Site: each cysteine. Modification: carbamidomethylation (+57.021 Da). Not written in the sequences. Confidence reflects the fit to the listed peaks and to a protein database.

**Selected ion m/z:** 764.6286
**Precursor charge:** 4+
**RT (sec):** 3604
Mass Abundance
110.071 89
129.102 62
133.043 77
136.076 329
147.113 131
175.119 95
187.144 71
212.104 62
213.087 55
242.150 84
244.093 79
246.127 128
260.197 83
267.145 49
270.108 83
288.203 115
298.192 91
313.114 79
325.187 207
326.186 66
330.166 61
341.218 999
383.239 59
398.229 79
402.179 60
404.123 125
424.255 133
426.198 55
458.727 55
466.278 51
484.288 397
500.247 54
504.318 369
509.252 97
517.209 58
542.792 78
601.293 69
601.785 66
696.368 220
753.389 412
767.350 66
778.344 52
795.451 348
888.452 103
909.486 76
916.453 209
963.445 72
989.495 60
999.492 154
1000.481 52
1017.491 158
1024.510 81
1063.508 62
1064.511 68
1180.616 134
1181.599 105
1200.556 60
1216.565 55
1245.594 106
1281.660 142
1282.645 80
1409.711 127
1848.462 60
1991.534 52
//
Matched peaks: y1+ (147.113) | y2+ (260.197) | y4+ (504.318) | y7+ (795.451) | y7++ (398.229) | y8+ (909.486) | y9+ (1024.510) | y11+ (1180.616) | y12+ (1281.660) | y13+ (1409.711) | y17++ (963.445) | b6+ (696.368) | b7+ (753.389) | b8+ (916.453) | b8++ (458.727) | b9+ (1017.491) | b9++ (509.252) | b11+ (1245.594) | b13++ (767.350) | y1-H2O+ (129.102) | b2-H2O+ (267.145) | b9-H2O+ (999.492) | b9-NH3+ (1000.481) | b9-H2O++ (500.247) | a8+ (888.452) | int. PN (212.104) | int. IQ (242.150) | int. DQ (244.093) | int. TLD (330.166) | int. QCI (402.179) | int. DQC (404.123) | int. VDNP (426.198) | int. LDQC (517.209) | imm. H (110.071) | imm. C(cam) (133.043) | imm. Y (136.076)
Leading candidate: [+42.0106]-NKVTPNGYTLDQCIQTGVDNPGHPFIK
Certainty: 99%
Modifications: acetylation on the N-terminus
Chemical formula: C134H207N37O43S
Calculated mass: 3054.4869 Da
Precursor mass error: -0.5 ppm
Cleavages seen: 16 of 26
Source protein: Creatine kinase S-type, mitochondrial (CKMT2, P17540)
Organism: Homo sapiens

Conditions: The origin of the sample is Homo sapiens. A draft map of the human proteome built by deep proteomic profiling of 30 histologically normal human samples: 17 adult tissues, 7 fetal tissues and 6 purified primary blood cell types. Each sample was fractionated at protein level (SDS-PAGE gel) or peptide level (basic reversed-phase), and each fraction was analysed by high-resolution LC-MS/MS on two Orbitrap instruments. The sample: clinical group: histologically normal; time: adult; material: heart; extract: SDS-PAGE gel protein fractionation; method: gel fractionation, LTQ Orbitrap Elite; fraction: 14. Cleaved with trypsin. MS/MS fragmentation: HCD.